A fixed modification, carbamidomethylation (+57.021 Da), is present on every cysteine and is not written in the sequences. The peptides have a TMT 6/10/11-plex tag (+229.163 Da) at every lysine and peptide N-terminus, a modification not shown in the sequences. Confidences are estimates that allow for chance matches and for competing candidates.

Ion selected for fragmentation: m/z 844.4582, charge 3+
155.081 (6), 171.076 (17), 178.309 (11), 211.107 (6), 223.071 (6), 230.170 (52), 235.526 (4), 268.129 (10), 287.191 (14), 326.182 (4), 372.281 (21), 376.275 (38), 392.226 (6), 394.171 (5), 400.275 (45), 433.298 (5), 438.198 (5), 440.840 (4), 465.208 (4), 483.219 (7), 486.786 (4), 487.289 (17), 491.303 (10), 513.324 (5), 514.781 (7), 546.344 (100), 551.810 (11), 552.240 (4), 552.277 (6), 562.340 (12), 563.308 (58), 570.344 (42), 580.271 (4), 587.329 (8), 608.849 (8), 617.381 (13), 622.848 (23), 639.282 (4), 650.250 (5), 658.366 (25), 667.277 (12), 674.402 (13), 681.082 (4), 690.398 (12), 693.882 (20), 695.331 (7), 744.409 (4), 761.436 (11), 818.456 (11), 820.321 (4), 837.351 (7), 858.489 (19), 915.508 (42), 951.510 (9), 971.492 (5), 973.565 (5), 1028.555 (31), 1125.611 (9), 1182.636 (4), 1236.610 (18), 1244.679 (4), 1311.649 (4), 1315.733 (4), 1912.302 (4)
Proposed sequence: AAEKDEAAAATEPGAGAADK (0.99)
Chemical formula: C99[13C]12H182N25[15N]3O38
Calculated mass: 2530.3483 Da
Bonds covered: 14 of 19
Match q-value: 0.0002
From protein: Myristoylated alanine-rich C-kinase substrate (Marcks, P26645)
Location: 82-101
Taxon: Mus musculus
Fragment assignments:
cleaved tag	230.17
y8	915.51
y1	376.28
b9++	658.37
b8++	622.85
b10++	693.88
b5++	487.29
y5	690.40
y3	562.34
y7	818.46
b6++	551.81
y6	761.44
y2	491.30
b7++	587.33
b5	973.57
b8	1244.68
b9	1315.73
b11++	744.41

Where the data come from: The sample was sourced from Mus musculus. The sample: material: jejunal tissue. Protease: trypsin. For these measurements the instrument was Orbitrap Fusion Lumos and fragmentation was done by HCD.